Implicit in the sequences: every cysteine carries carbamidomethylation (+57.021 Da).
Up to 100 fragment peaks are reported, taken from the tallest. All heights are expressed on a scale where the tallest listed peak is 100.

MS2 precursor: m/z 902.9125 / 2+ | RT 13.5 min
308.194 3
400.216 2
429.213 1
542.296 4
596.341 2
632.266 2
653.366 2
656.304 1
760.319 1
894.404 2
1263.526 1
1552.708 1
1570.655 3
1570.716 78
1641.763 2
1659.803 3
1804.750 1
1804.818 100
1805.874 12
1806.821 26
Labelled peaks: y5 = 656.30 | y10 = 1263.53 | y10(2+) = 632.27 | y13 +PPI = 1570.72 | y14 +A = 1641.76 | b4 = 429.21 | b5 +I = 542.30 | y13-H2O = 1552.71 | precursor-NH3(2+) = 894.40 | precursor = 1804.82 | PPI internal = 308.19
Likeliest peptide: YAPPIPEEHDSYCVK
Confidence: strong
Formula: C81H117N19O26S
Explained intensity: 79%
Bond coverage: 5 of 14
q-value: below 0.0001
From protein: Uncharacterized protein (Amuc_0283, B2UMR9)
Order not fixed by the main ion series: P6-D10, S11-K15

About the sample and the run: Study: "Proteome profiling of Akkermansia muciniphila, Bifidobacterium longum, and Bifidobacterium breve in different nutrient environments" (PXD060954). The origin of the sample is Akkermansia muciniphila ATCC BAA-835. Conditions of this sample: strain: ATCC BAA-835; treatment: monoculture; medium: BHI base medium; material: cell pellet; time: 24 h. The protein sample was treated with trypsin for digestion. Mass spectrometer: timsTOF Pro.